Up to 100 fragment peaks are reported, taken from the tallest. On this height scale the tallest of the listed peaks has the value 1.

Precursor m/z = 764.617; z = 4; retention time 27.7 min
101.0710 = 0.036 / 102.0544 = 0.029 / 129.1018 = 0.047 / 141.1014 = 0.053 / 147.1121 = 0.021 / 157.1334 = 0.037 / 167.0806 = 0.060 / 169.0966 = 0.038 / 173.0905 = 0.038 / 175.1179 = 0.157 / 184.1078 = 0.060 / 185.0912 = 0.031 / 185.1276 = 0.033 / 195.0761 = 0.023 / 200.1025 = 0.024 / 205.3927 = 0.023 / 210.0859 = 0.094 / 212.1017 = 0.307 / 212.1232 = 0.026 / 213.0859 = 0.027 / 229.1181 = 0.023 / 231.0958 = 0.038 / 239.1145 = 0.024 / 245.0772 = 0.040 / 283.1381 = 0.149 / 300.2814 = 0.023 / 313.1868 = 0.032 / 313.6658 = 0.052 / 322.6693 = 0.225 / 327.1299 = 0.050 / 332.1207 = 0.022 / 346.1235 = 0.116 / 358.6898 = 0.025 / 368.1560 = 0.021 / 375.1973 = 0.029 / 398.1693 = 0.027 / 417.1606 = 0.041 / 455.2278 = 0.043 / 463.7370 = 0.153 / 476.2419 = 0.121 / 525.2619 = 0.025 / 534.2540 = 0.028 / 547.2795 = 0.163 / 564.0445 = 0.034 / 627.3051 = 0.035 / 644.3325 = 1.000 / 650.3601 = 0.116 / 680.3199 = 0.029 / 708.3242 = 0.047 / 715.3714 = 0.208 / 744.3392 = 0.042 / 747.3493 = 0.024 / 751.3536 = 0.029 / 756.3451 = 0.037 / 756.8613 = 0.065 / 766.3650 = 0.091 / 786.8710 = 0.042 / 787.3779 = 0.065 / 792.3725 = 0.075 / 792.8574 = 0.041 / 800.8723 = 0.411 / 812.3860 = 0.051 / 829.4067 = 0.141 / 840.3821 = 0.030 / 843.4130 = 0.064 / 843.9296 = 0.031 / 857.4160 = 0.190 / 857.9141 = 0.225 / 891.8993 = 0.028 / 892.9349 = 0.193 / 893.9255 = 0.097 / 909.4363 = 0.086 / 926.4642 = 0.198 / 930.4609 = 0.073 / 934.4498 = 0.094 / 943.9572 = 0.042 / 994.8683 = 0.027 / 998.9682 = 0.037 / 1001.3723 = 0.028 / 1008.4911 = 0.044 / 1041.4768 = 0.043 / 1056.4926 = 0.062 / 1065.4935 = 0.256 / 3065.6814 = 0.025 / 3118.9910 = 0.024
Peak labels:
175.1179  y1 +R
375.1973  y3 +AE
476.2419  y4 +T
547.2795  y5 +A
644.3325  y6 +P
322.6693  y6++
715.3714  y7 +A
829.4067  y8 +N
926.4642  y9 +P
463.7370  y9++
1041.4768  y10 +D
185.1276  b2 +LA
313.1868  b3 +Q
708.3242  b12++
800.8723  b14++ +NA
534.2540  b14+++
857.4160  b15++ +L
892.9349  b16++ +A
1065.4935  b19++ +TED
627.3051  y6-NH3
313.6658  y6-H2O++
812.3860  y8-NH3
909.4363  y9-NH3
455.2278  y9-NH3++
756.3451  b13-H2O++
792.3725  b14-NH3++
934.4498  b17-H2O++
998.9682  b18-H2O++
1056.4926  b19-H2O++
157.1334  a2
141.1014  internal AP-CO
169.0966  internal AP
173.0905  internal AT
184.1078  internal PN-CO
185.0912  internal DP-CO
200.1025  internal AQ
212.1017  internal PN
213.0859  internal DP
231.0958  internal TE
245.0772  internal DE
283.1381  internal PNA
327.1299  internal DPN
346.1235  internal TED
417.1606  internal ATED
101.0710  imm. Q
102.0544  imm. E
857.9141  b15++ isotope
Peptide candidates:
* LAQQQQLSHHDENALATEDPNAPATAER (0.99)
Theoretical neutral mass: 3054.4391 Da
Intensity explained: 78%
Cleavages seen: 15 of 27
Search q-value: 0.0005
Precursor neutral mass: 3054.439 Da
Residues the ladder does not order: L1-A2, Q4-E12, N13-A14, T17-E18, A26-E27

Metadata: The proteins were cleaved with trypsin. The instrument used was Q Exactive HF-X.